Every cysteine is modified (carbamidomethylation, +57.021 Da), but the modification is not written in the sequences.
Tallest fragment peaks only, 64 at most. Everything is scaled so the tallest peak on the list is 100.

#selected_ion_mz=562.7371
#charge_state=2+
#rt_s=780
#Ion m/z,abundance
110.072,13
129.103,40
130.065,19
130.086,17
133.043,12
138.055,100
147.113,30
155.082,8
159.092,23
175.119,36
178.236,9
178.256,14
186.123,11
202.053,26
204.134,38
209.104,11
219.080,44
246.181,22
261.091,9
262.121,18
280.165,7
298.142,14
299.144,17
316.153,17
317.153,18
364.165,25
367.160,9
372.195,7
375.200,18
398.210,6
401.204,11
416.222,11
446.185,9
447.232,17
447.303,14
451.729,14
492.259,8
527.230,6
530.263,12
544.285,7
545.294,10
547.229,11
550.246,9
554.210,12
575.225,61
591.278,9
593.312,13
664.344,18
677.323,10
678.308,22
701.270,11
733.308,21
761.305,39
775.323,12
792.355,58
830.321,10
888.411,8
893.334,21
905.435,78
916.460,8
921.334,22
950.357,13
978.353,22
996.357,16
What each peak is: 129.103 = y1-H2O; 130.086 = y1-NH3; 133.043 = immonium C(cam); 147.113 = y1; 159.092 = immonium W; 186.123 = y2-H2O; 204.134 = y2; 364.165 = y3; 446.185 = b3; 547.229 = a4; 550.246 = y4; 575.225 = b4; 733.308 = a5; 761.305 = b5; 893.334 = a6; 921.334 = b6; 950.357 = y7-H2O; 978.353 = b7
Peptide call: RECEWCGK [near certain]
Mods: only the fixed ones | Matched intensity: 34% | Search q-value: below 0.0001 | Precursor neutral mass: 1123.460 Da

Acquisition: Organism of origin: Moorella thermoacetica ATCC 39073. Conditions of this sample: strain: ATCC 39073. Digestion was done with trypsin. Mass spectrometer: Orbitrap Fusion Lumos. Fragmentation method: HCD.